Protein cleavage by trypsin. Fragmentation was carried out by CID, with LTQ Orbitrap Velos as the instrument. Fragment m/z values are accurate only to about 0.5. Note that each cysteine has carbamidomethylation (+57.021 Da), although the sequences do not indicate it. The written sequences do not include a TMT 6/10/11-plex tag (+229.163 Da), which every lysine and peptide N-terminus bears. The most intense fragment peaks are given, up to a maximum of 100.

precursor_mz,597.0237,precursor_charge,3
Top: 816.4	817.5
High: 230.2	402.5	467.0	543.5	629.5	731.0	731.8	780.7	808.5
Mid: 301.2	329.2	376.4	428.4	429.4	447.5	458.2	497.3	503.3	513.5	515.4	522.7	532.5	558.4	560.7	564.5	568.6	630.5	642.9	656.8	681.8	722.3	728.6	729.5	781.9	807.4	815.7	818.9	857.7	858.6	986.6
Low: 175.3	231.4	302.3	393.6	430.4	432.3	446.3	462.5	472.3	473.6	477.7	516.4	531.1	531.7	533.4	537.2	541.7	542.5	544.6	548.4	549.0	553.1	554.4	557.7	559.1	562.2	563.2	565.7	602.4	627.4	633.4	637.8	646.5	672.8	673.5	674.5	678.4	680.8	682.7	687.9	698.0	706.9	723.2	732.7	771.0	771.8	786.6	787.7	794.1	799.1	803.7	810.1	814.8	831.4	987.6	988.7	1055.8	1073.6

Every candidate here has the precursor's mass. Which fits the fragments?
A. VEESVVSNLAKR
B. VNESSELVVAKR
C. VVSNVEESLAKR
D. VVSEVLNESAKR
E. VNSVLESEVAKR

Option C.

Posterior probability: 0.99
Matched peaks: 175.3 -> y1, 532.5 -> y2, 402.5 -> y5(2+), 467.0 -> y6(2+), 681.8 -> y10(2+), 731.0 -> y11(2+), 329.2 -> b1, 428.4 -> b2, 515.4 -> b3, 728.6 -> b5, 986.6 -> b7, 1073.6 -> b8, 629.5 -> b4 or b10(2+), 516.4 -> b3 13C, 729.5 -> b5 13C, 987.6 -> b7 13C